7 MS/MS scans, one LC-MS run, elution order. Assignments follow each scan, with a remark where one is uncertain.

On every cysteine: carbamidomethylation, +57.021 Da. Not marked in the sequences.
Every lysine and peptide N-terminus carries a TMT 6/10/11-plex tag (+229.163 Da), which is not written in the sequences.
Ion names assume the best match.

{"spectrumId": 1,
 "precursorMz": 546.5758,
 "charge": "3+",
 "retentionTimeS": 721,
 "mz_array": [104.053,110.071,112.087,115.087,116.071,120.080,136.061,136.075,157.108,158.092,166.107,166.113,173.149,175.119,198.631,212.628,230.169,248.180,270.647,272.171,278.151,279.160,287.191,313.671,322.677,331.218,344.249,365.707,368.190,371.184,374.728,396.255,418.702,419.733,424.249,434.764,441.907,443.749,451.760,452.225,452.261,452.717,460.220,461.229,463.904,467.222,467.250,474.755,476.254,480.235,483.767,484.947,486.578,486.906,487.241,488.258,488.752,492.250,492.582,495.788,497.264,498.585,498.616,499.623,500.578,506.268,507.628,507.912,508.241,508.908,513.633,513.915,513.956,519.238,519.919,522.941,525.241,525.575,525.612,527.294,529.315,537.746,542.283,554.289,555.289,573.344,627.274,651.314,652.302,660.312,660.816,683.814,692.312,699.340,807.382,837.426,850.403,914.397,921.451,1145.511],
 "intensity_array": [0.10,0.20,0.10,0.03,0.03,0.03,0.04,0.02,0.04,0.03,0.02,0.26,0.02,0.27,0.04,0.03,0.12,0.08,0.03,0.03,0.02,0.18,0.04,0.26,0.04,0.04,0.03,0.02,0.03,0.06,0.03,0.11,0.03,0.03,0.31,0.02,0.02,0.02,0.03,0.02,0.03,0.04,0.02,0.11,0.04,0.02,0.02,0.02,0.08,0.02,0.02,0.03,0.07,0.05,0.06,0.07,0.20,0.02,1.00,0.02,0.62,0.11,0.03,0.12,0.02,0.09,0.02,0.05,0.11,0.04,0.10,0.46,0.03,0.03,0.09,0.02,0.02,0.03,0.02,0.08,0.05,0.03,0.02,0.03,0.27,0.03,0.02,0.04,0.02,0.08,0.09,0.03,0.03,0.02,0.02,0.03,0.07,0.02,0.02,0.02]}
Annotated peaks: 175.119 y1, 331.218 y2, 166.113 y2++, 279.160 y4++, 287.191 b1, 424.249 b2, 212.628 b2++, 555.289 b3, 278.151 b3++, 914.397 b6, 157.108 y1-H2O, 158.092 y1-NH3, 270.647 y4-NH3++, 313.671 y5-H3PO4++, 371.184 y6-H3PO4++, 627.274 y10-H3PO4++, 850.403 b6-CH4SO, 396.255 a2, 527.294 a3, 513.915 parent-H3PO4+++, 525.241 parent-CH4SO+++, 104.053 imm M, 110.071 imm H, 112.087 imm R-NH3, 230.169 tag ion, 525.575 parent-CH4SO+++ isotope
Proposed peptides:
1. GHMPM[+15.9949]DS[+79.9663]PERR (confidence 99%)
Theoretical neutral mass: 1636.7054 Da
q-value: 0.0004

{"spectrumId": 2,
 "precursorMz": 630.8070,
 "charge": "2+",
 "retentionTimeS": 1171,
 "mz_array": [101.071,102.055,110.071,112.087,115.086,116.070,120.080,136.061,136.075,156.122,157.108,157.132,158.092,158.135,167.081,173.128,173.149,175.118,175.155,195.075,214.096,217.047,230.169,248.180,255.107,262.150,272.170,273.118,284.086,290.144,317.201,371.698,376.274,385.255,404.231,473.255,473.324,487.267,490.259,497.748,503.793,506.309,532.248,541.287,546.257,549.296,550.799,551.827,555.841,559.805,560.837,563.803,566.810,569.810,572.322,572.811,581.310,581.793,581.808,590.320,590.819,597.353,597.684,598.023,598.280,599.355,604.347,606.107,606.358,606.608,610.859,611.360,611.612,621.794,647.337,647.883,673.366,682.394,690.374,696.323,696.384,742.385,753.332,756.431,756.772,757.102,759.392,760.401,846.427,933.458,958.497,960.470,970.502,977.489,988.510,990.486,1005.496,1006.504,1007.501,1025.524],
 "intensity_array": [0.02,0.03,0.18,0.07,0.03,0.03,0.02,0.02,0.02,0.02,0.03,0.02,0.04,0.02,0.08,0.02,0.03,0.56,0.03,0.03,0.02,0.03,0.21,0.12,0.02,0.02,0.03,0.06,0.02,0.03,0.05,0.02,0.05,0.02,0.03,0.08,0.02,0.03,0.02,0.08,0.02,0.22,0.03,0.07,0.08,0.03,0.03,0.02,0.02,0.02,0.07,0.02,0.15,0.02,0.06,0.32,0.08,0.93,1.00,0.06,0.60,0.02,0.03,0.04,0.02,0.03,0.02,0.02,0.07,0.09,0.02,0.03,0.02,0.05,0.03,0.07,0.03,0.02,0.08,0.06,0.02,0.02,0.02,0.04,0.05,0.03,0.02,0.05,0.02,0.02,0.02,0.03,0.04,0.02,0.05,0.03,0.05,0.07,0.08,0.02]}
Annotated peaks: 175.118 y1, 290.144 y2, 490.259 y4, 690.374 y6, 317.201 b1, 404.231 b2, 157.108 y1-H2O, 158.092 y1-NH3, 273.118 y2-NH3, 759.392 y7-H3PO4, 846.427 y8-H3PO4, 473.255 b3-H3PO4, 572.322 b4-H3PO4, 673.366 b5-H3PO4, 753.332 b5-H2O, 760.401 b6-H3PO4, 988.510 b8-H3PO4, 581.808 parent-H3PO4++, 621.794 parent-H2O++, 112.087 imm R-NH3, 230.169 tag ion
Proposed peptides:
1. SSS[+79.9663]VTSIDR (confidence 98%)
Theoretical neutral mass: 1259.5962 Da
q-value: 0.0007

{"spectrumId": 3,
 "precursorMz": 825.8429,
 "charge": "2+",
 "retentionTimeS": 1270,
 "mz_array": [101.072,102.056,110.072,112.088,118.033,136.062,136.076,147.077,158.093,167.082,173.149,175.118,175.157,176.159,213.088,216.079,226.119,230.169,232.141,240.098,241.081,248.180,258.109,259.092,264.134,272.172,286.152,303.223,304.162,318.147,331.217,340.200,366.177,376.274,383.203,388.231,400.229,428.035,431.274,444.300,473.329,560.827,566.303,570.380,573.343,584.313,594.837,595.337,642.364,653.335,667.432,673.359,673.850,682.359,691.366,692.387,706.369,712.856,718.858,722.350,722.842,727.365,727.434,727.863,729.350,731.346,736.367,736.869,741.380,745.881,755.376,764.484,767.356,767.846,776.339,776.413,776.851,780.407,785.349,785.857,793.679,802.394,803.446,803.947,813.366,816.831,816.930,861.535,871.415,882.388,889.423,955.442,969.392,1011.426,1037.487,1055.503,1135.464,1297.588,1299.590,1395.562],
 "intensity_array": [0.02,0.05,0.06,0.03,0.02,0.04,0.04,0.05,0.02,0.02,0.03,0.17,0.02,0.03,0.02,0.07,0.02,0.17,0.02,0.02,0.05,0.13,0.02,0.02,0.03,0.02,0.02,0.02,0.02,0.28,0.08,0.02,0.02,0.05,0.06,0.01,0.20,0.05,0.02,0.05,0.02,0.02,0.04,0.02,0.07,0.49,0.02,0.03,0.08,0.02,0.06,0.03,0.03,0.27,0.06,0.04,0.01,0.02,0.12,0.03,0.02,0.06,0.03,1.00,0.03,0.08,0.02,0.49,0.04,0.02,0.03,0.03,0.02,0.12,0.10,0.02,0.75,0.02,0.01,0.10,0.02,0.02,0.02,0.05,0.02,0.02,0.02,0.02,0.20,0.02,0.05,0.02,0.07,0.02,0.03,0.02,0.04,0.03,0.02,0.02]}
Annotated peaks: 175.118 y1, 400.229 y3, 584.313 y5, 331.217 b1, 444.300 b2, 573.343 b3, 158.093 y1-NH3, 286.152 y2-NH3, 383.203 y3-NH3, 566.303 y5-H2O, 653.335 y6-H3PO4, 813.366 y7-H3PO4, 642.364 b4-H3PO4, 802.394 b5-H3PO4, 969.392 b6-H3PO4, 303.223 a1, 776.851 parent-H3PO4++, 816.831 parent-H2O++, 101.072 imm Q, 102.056 imm E, 112.088 imm R-NH3, 230.169 tag ion
Proposed peptides:
1. TLES[+79.9663]CS[+79.9663]PSPQR (confidence 95%)
2. TLES[+79.9663]CSPS[+79.9663]PQR (confidence 5%)
Too few site-determining ions to place the modification firmly.
Theoretical neutral mass: 1649.6724 Da
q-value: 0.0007

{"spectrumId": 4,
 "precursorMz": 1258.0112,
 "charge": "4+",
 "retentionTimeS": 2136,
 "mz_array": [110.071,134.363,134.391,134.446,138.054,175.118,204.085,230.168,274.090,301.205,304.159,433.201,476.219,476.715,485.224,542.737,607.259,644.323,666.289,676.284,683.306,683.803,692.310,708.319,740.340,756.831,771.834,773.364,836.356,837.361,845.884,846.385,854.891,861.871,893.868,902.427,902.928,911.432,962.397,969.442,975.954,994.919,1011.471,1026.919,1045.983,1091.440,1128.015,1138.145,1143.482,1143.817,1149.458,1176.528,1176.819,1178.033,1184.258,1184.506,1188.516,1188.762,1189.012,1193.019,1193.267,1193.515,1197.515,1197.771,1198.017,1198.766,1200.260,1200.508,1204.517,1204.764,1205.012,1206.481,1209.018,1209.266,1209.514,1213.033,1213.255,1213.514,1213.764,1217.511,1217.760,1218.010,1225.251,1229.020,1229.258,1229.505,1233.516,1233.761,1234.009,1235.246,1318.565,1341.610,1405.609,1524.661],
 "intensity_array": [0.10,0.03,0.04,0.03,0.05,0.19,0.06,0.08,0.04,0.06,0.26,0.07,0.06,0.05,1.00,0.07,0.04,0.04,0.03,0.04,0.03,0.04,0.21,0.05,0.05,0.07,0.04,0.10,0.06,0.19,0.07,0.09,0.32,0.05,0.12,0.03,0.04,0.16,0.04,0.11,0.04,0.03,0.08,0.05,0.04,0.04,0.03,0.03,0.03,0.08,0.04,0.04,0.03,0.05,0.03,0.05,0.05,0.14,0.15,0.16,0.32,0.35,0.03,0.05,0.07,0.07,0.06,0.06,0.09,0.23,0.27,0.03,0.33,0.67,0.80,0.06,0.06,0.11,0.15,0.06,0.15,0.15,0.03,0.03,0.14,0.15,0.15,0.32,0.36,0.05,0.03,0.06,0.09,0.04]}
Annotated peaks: 175.118 y1, 304.159 y2, 433.201 y3, 676.284 y5, 969.442 y7, 485.224 y7++, 542.737 y8++, 1213.514 y9, 607.259 y9++, 692.310 y11++, 756.831 y12++, 854.891 y14++, 911.432 y15++, 975.954 y16++, 1011.471 y17++, 301.205 b1, 708.319 b4, 837.361 b5, 1176.528 b8, 1405.609 b10, 771.834 b11++, 836.356 b12++, 893.868 b13++, 962.397 b14++, 1026.919 b15++, 1091.440 b16++, 476.219 y7-H2O++, 476.715 y7-NH3++, 683.306 y11-H2O++, 683.803 y11-NH3++, 845.884 y14-H2O++, 846.385 y14-NH3++, 902.427 y15-H2O++, 902.928 y15-NH3++, 1045.983 y18-H3PO4++, 1178.033 y20-H3PO4++, 1218.010 y20-H2O++, 1318.565 y22-H3PO4++, 644.323 b4-CH4SO, 773.364 b5-CH4SO, 1341.610 b10-CH4SO, 1524.661 b11-H2O, 1233.516 parent-H3PO4++++, 110.071 imm H, 230.168 tag ion, 1233.761 parent-H3PO4++++ isotope, 1234.009 parent-H3PO4++++ 2nd isotope
Proposed peptides:
1. AM[+15.9949]MEEPLENDHEDHEENNS[+79.9663]TYS[+79.9663]AELPVEGIEDHRNEEER (confidence 80%)
2. AM[+15.9949]MEEPLENDHEDHEENNST[+79.9663]YS[+79.9663]AELPVEGIEDHRNEEER (confidence 10%)
3. AM[+15.9949]MEEPLENDHEDHEENNS[+79.9663]T[+79.9663]YSAELPVEGIEDHRNEEER (confidence 5%)
Too few site-determining ions to place the modification firmly.

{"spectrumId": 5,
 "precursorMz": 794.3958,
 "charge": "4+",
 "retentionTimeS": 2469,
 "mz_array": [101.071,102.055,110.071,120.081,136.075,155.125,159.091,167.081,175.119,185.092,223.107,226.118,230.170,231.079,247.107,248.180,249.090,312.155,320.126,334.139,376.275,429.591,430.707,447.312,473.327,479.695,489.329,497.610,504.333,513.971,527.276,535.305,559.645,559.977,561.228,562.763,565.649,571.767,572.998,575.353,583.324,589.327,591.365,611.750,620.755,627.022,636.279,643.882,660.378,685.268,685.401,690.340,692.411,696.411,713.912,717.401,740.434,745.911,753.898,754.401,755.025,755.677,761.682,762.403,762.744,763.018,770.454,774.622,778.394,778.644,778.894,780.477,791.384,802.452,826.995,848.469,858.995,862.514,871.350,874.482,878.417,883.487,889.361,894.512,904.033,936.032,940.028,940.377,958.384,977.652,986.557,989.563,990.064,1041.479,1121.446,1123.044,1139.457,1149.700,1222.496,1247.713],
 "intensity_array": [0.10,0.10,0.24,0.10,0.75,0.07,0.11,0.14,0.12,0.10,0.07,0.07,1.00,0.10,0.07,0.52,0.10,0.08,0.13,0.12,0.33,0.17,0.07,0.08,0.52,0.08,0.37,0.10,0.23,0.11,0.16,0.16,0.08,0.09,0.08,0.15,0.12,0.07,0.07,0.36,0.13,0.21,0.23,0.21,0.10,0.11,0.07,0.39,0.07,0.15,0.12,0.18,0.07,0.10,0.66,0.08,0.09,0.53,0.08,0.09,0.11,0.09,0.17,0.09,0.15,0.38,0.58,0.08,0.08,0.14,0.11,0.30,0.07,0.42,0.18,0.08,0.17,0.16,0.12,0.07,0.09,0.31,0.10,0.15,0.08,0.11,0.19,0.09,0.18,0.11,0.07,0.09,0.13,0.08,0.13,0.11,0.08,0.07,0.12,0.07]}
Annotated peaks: 376.275 y1, 473.327 y2, 977.652 y4, 489.329 y4++, 1149.700 y6, 575.353 y6++, 643.882 y7++, 429.591 y7+++, 717.401 y8++, 745.911 y9++, 497.610 y9+++, 802.452 y10++, 535.305 y10+++, 858.995 y11++, 572.998 y11+++, 894.512 y12++, 762.744 y16+++, 889.361 b5, 1139.457 b7, 685.401 y8-CH4SO++, 713.912 y9-CH4SO++, 770.454 y10-CH4SO++, 826.995 y11-CH4SO++, 862.514 y12-CH4SO++, 527.276 b3-H3PO4, 690.340 b4-H3PO4, 791.384 b5-H3PO4, 871.350 b5-H2O, 878.417 b6-H3PO4, 958.384 b6-H2O, 1041.479 b7-H3PO4, 1121.446 b7-H2O, 1222.496 b8-H2O, 778.394 parent-CH4SO++++, 320.126 int(TM[+15.9949]A), 110.071 imm H, 120.081 imm F, 136.075 imm Y, 230.170 tag ion, 778.644 parent-CH4SO++++ isotope, 778.894 parent-CH4SO++++ 2nd isotope
Proposed peptides:
1. NNS[+79.9663]YTSYTM[+15.9949]AIIGM[+15.9949]HGDFKPK (confidence 99%)
Theoretical neutral mass: 3173.5535 Da
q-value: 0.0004

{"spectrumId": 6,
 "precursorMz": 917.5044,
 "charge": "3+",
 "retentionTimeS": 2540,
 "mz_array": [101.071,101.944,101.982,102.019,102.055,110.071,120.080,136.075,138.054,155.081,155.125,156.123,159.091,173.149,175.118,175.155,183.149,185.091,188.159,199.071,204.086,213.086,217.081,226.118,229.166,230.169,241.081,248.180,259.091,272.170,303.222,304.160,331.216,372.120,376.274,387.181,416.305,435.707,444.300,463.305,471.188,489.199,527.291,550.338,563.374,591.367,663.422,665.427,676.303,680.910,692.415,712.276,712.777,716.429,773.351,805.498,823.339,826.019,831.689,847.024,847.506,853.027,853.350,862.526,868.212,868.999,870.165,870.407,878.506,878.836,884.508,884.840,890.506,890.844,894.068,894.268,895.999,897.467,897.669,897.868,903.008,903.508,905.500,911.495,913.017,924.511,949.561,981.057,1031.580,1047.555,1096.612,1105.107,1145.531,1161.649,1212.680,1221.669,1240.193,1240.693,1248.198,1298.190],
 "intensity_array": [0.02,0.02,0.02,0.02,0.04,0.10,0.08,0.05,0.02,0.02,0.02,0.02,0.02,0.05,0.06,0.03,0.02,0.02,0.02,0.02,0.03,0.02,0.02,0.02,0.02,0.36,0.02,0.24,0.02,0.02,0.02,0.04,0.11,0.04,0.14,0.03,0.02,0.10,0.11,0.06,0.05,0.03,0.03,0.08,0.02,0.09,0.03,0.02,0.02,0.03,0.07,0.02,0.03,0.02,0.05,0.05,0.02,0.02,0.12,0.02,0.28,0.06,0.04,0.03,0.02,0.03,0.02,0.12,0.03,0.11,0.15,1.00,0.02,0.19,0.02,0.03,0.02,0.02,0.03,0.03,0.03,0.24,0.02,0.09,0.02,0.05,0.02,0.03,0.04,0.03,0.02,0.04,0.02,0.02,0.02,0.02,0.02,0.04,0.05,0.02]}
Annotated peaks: 376.274 y1, 463.305 y2, 550.338 y3, 663.422 y4, 847.506 y6, 331.216 b1, 444.300 b2, 591.367 b3, 692.415 b4, 805.498 b5, 862.526 b6, 949.561 b7, 1221.669 b10, 868.999 b13++, 680.910 y9-H3PO4++, 716.429 y10-H3PO4++, 895.999 y14-H3PO4++, 924.511 y15-H3PO4++, 981.057 y16-H3PO4++, 1031.580 y17-H3PO4++, 1105.107 y18-H3PO4++, 1161.649 y19-H3PO4++, 903.508 b14-H3PO4++, 303.222 a1, 416.305 a2, 563.374 a3, 884.840 parent-H3PO4+++, 911.495 parent-H2O+++, 185.091 int(PS), 101.071 imm Q, 120.080 imm F, 230.169 tag ion
Proposed peptides:
1. TLFTLGSGSQASKS[+79.9663]PSLSSK (confidence 95%)
2. TLFTLGSGSQAS[+79.9663]KSPSLSSK (confidence 5%)
Too few site-determining ions to place the modification firmly.
Theoretical neutral mass: 2749.4872 Da
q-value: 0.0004

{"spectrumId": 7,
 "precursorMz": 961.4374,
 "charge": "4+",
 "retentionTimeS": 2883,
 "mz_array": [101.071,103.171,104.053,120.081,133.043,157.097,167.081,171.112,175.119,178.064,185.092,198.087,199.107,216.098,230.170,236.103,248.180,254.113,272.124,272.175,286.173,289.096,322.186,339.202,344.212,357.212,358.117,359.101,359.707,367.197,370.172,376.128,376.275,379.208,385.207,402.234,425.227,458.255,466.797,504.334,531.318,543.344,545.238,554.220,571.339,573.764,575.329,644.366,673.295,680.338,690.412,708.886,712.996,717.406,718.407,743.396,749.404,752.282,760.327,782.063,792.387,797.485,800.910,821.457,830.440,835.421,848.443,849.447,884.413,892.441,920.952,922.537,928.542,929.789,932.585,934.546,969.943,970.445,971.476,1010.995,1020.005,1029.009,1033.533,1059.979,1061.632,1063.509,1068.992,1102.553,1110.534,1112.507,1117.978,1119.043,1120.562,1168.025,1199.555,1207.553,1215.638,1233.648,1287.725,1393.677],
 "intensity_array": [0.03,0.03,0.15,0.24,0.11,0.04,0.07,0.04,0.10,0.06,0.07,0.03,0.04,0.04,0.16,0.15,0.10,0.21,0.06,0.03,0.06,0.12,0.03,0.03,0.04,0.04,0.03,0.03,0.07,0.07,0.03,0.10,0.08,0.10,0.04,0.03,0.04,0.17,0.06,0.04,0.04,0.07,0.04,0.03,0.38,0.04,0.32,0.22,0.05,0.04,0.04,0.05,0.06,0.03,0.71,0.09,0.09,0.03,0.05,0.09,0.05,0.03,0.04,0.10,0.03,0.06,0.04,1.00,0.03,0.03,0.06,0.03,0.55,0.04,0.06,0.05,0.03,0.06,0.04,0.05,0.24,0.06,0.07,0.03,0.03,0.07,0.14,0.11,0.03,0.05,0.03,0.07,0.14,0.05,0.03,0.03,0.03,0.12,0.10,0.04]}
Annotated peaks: 175.119 y1, 322.186 y2, 379.208 y3, 575.329 y5, 932.585 y6, 466.797 y6++, 1061.632 y7, 531.318 y7++, 1287.725 y9, 644.366 y9++, 708.886 y10++, 792.387 y11++, 1117.978 y17++, 344.212 b1, 458.255 b2, 571.339 b3, 718.407 b4, 849.447 b5, 1033.533 b7, 1120.562 b8, 1233.648 b9, 1393.677 b10, 743.396 y11-H3PO4++, 800.910 y12-H3PO4++, 884.413 y13-H3PO4++, 969.943 y15-H3PO4++, 1068.992 y17-H3PO4++, 1112.507 y18-H3PO4++, 1102.553 b8-H2O, 1215.638 b9-H2O, 543.344 a3, 690.412 a4, 821.457 a5, 157.097 int(VG), 167.081 int(PS-H2O), 171.112 int(PT-CO), 185.092 int(PS), 198.087 int(QS-H2O), 199.107 int(PT), 216.098 int(QS), 254.113 int(PSS-H2O), 272.124 int(PSS), 289.096 int(CQ), 358.117 int(CQS-H2O), 370.172 int(PTGN), 376.128 int(CQS), 385.207 int(PSSL), 545.238 int(PSSLC), 673.295 int(PSSLCQ), 101.071 imm Q, 104.053 imm M, 120.081 imm F, 133.043 imm C(cam), 230.170 tag ion, 970.445 y15-H3PO4++ isotope
Proposed peptides:
1. NNIFMPSSLCQSPTGNS[+79.9663]DS[+79.9663]EPEEKPVGFR (confidence 95%)
Theoretical neutral mass: 3841.7136 Da

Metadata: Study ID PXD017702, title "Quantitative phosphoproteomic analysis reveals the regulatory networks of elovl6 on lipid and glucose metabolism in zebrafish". Sample source (organism): Danio rerio. Liver lysis in 8 M urea, trypsin digestion, TMT labelling and pooling, high-pH reverse-phase fractionation into 6 fractions, IMAC phosphopeptide enrichment; nanoLC (EASY-nLC 1000) Q Exactive Plus DDA, HCD. Recorded for this sample: material: liver; extract: IMAC phosphopeptide enrichment; tmt mix: wild type and elovl6 knockout livers. Proteins were cut into peptides with trypsin. MS2 spectra: HCD, acquired on Q Exactive Plus.